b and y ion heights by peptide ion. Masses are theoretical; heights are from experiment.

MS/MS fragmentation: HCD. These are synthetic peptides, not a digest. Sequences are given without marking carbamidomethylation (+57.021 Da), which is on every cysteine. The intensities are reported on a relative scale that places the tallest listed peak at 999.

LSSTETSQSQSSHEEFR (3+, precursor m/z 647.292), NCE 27
175.1190	49	y1
201.1234	358	b2
288.1554	14	b3
322.1874	129	y2
359.1694	28	y5 2+
446.2014	41	y7 2+
451.2299	54	y3
510.2307	24	y8 2+
518.2457	37	b5
553.7467	121	y9 2+
580.2725	85	y4
617.7760	113	y10 2+
619.2933	16	b6
661.2920	366	y11 2+
711.8159	820	y12 2+
717.3315	66	y5
776.3372	489	y13 2+
804.3635	61	y6
826.8610	328	y14 2+
870.3770	999	y15 2+
891.3955	142	y7
913.8930	733	y16 2+
921.4160	34	b9
1019.4541	53	y8
1106.4861	130	y9
1234.5447	43	y10
1321.5768	45	y11

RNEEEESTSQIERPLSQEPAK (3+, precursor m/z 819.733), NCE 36
147.1128	587	y1
218.1499	310	y2
271.1513	47	b2
315.2027	999	y3
400.1939	106	b3
437.6805	47	b7 2+
529.2365	144	b4
658.2791	189	b5
787.3217	241	b6
794.8635	236	b13 2+
869.4727	126	y8
874.3537	154	b7
899.9319	70	b15 2+
943.4479	150	b16 2+
975.4014	90	b8
1007.4772	367	b17 2+
1062.4335	88	b9
1071.9985	861	b18 2+
1154.6165	47	y10
1156.0435	106	b20 2+
1190.4919	136	b10

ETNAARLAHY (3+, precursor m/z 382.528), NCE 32
182.0812	999	y1
231.0975	56	b2
319.1401	894	y2
330.1848	144	y5 2+
365.7034	624	y6 2+
390.1772	217	y3
401.2219	663	y7 2+
458.2434	558	y8 2+
503.2613	113	y4
508.7672	75	y9 2+
659.3624	112	y5
730.3995	381	y6
801.4366	320	y7

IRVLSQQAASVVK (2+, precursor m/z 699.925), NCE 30
147.1128	999	y1
246.1812	596	y2
432.2816	139	y4
448.7693	359	b8 2+
482.3449	157	b4
484.2878	299	b9 2+
527.8038	309	b10 2+
967.5684	119	b9
1054.6003	496	b10
1153.6688	905	b11
1252.7372	586	b12

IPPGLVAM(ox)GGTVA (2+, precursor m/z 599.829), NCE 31
189.1234	804	y2
211.1441	854	b2
365.2183	190	b4
478.3024	260	b5
577.3708	590	b6
648.4079	546	b7
795.4433	635	b8
852.4648	195	b9
909.4863	329	b10
1010.5339	999	b11

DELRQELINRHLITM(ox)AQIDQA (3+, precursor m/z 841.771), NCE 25
218.1135	292	y2
333.1405	237	y3
446.2245	136	y4
574.2831	63	y5
634.3413	57	b10 2+
702.8707	115	b11 2+
759.4128	215	b12 2+
815.9548	864	b13 2+
820.4329	373	y14 2+
866.4786	205	b14 2+
893.4033	103	y8
939.9963	224	b15 2+
975.5149	285	b16 2+
1039.5442	999	b17 2+
1096.0862	768	b18 2+
1153.5997	743	b19 2+

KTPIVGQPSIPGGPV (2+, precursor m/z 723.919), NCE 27
215.1390	245	y2
230.1499	17	b2
272.1605	88	y3
329.1819	20	y4
426.2347	999	y5
440.2867	18	b4
454.7636	3	b9 2+
539.3552	34	b5
559.8320	3	b11 2+
596.3766	9	b6
616.8535	6	b13 2+
665.3799	6	b14 2+
723.4036	164	y8
724.4352	163	b7
821.4880	4	b8
851.4622	2	y9
908.5200	31	b9
1007.5520	7	y11
1021.6041	424	b10
1175.6783	20	b12
1217.6888	10	y13
1232.6997	80	b13

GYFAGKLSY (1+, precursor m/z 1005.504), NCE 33
182.0812	16	y1
221.0921	330	b2
269.1132	36	y2
368.1605	999	b3
439.1976	206	b4
496.2191	163	b5
510.2922	166	y4
567.3137	160	y5
624.3140	90	b6
638.3508	86	y6
737.3981	653	b7
785.4192	31	y7
824.4301	120	b8

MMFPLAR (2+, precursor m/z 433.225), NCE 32
175.1190	205	y1
228.6501	247	y4 2+
246.1561	54	y2
263.0883	286	b2
302.1843	27	y5 2+
359.2401	103	y3
410.1566	26	b3
456.2929	999	y4
603.3613	901	y5
734.4018	375	y6

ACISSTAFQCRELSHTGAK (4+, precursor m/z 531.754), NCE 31
147.1128	66	y1
232.0750	727	b2
275.1714	51	y3
345.1591	53	b3
376.2191	110	y4
432.1911	17	b4
478.5700	84	y12 3+
499.7725	16	y9 2+
502.2490	50	y13 3+
513.2780	60	y5
535.9316	111	y14 3+
564.9423	42	y15 3+
579.7878	122	y10 2+
593.9529	77	y16 3+
600.3100	71	y6
631.6476	33	y17 3+
643.8171	276	y11 2+
691.3079	16	b7
713.3940	12	y7
717.3513	785	y12 2+
752.8699	734	y13 2+
803.3937	643	y14 2+
846.9097	647	y15 2+
890.4258	999	y16 2+